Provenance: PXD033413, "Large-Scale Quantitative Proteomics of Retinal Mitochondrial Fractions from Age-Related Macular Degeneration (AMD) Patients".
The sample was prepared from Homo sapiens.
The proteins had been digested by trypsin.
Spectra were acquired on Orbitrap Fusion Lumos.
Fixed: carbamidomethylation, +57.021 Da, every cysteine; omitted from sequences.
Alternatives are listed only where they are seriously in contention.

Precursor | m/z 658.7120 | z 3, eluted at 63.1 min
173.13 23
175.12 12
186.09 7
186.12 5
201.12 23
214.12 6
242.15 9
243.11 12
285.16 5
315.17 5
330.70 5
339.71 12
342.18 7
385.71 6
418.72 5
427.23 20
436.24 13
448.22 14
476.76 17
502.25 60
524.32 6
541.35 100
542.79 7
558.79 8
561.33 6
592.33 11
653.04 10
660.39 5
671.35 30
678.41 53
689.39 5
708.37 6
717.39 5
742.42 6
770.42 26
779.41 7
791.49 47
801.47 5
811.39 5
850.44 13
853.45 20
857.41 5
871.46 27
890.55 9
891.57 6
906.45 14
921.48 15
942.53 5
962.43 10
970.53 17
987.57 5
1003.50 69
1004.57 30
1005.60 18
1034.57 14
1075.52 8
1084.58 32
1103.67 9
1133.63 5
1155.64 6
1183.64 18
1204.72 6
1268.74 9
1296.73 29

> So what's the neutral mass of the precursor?
Using (m/z − 1.00728) × 3, the mass is 1973.114 Da.

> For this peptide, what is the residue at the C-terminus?
It is arginine (R).

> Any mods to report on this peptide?
Negative.

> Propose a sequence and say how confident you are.
RLEGTNVTVNVLHPGIVR
Reliability: 99%

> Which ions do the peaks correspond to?
  175.12 y1 +R
  541.35 y5
  678.41 y6 +H
  339.71 y6^2+
  791.49 y7 +L
  890.55 y8 +V
  1103.67 y10 +VN
  1204.72 y11 +T
  671.35 b6
  770.42 b7 +V
  385.71 b7^2+
  871.46 b8 +T
  436.24 b8^2+
  970.53 b9 +V
  1084.58 b10 +N
  542.79 b10^2+
  1183.64 b11 +V
  592.33 b11^2+
  1296.73 b12 +L
  717.39 b13^2+ +H
  524.32 y5-NH3
  987.57 y9-NH3
  853.45 b8-H2O
  427.23 b8-H2O^2+
  476.76 b9-H2O^2+
  742.42 a7
  1268.74 a12
  653.04 prec-NH3^3+
  173.13 VT-CO internal
  186.12 NV-CO internal
  201.12 VT internal
  214.12 NV internal
  315.17 TNV internal

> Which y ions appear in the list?
y1, y5, y6, y7, y8, y10 and y11.

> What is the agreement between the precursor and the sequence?
Calculated m/z: 658.7130; error: -1.5 ppm.

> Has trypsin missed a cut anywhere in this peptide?
1 skipped, after R1.